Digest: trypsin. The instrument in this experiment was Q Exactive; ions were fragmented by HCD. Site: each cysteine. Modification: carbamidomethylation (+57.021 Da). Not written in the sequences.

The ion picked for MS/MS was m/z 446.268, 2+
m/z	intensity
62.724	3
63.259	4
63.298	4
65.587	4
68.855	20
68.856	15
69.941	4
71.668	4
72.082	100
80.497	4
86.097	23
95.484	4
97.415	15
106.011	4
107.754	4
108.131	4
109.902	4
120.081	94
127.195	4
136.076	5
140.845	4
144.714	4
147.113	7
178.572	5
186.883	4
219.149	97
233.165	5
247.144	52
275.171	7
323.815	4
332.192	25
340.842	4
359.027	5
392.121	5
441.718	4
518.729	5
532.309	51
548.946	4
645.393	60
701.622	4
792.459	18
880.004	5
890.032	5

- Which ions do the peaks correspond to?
  immonium V (72.082), immonium L/I (86.097), immonium F (120.081), y1 (147.113), a2 (219.149), b2 (247.144), y3 (275.171), y4 (332.192), y6 (532.309), y7 (645.393), y8 (792.459)

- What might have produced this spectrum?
  VFLSLGGAK, probability 99%

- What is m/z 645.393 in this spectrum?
  The peak at m/z 645.393 belongs to y7, i.e. the last 7 residues (LSLGGAK), charge 1+.